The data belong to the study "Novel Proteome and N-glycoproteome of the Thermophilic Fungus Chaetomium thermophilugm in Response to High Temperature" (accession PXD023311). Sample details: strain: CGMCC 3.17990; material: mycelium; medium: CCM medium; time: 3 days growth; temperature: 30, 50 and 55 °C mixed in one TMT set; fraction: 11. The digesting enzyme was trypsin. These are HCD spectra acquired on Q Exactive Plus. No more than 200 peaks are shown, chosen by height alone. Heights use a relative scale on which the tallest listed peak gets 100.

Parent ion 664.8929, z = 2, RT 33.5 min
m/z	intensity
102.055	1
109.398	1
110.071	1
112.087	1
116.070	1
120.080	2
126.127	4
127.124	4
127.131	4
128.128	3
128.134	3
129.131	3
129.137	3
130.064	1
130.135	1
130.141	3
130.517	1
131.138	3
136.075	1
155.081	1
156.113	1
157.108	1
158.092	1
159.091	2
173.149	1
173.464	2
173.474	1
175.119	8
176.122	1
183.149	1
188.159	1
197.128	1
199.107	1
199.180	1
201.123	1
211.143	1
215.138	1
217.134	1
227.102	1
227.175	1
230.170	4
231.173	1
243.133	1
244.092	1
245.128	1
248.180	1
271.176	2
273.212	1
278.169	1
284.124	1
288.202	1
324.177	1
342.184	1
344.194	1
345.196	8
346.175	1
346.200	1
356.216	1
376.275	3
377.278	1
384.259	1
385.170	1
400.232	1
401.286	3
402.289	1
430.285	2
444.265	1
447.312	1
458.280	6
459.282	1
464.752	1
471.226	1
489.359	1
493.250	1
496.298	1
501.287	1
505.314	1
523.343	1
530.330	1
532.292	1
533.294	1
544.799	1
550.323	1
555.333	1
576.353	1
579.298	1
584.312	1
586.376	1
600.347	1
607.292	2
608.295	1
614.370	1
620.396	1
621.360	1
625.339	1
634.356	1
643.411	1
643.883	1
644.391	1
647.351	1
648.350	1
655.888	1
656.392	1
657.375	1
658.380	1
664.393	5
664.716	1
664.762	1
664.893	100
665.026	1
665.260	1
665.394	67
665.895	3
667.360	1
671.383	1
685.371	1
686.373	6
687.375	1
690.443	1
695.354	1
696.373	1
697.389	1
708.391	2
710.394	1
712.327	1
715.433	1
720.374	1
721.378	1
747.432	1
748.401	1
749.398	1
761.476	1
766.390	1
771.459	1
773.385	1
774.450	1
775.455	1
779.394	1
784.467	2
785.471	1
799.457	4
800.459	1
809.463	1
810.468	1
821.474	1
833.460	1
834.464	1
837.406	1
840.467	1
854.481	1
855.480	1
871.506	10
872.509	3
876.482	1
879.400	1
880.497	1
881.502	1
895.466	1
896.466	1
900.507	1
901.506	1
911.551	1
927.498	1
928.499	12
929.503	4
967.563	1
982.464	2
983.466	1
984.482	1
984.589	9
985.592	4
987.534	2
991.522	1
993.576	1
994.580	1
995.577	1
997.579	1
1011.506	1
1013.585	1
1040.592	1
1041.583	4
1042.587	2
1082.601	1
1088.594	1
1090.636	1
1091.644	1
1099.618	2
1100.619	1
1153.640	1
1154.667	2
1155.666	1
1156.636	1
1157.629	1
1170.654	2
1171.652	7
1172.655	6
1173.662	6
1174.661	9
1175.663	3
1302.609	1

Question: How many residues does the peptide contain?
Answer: The peptide is 9 residues long.

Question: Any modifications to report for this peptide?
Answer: Yes. Modification entry: a TMT 6/10/11-plex tag on the N-terminus.

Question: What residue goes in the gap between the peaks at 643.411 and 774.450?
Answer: Between the peaks lies a gap of 131.039, matching methionine (M), for which the residue mass is 131.040.

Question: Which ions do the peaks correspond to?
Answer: 102.055 is immonium E, 112.087 is immonium R-NH3, 126.127 is reporter ion, 127.124 is reporter ion, 127.131 is reporter ion, 128.128 is reporter ion, 128.134 is reporter ion, 129.131 is reporter ion, 129.137 is reporter ion, 130.135 is reporter ion, 130.141 is reporter ion, 131.138 is reporter ion, 157.108 is y1-H2O, 158.092 is y1-NH3, 175.119 is y1, 176.122 is y1 iso1, 183.149 is internal LP-CO, 199.180 is internal IL-CO, 211.143 is internal LP, 215.138 is internal LE-CO, 227.175 is internal IL, 230.170 is tag ion, 231.173 is tag ion iso1, 243.133 is internal LE, 271.176 is y2-NH3, 288.202 is y2, 342.184 is internal LPM, 345.196 is b1, 346.200 is b1 iso1, 356.216 is internal LEI, 384.259 is y3-NH3, 401.286 is y3, 402.289 is y3 iso1, 430.285 is a2, 458.280 is b2, 459.282 is b2 iso1, 471.226 is internal PMLE, 530.330 is y4, 555.333 is b3, 584.312 is internal PMLEI, 643.411 is y5, 655.888 is parent-H2O^2, 656.392 is parent-H2O^2 iso1, 658.380 is a4, 664.893 is parent^2, 665.394 is parent^2 iso1, 665.895 is parent^2 iso2, 686.373 is b4, 687.375 is b4 iso1, 697.389 is internal PMLEIL, 771.459 is a5, 774.450 is y6, 775.455 is y6 iso1, 799.457 is b5, 800.459 is b5 iso1, 854.481 is y7-NH3, 855.480 is y7-NH3 iso1, 871.506 is y7, 872.509 is y7 iso1, 900.507 is a6, 901.506 is a6 iso1, 928.499 is b6, 929.503 is b6 iso1, 967.563 is y8-NH3, 984.589 is y8, 985.592 is y8 iso1, 1013.585 is a7, 1041.583 is b7, 1042.587 is b7 iso1, 1154.667 is b8, 1155.666 is b8 iso1

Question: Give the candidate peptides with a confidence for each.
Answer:
* (+229.16)-DLPMLEILR: high, 99%
Probable second peptide in the scan: (+229.16)-TSNYATDIFTPLFDR/3 at m/z 664.01, with 532.292 is b3, 647.351 is y5, 695.354 is b4, 748.401 is y6, 766.390 is b5, 895.466 is y7, 982.464 is b7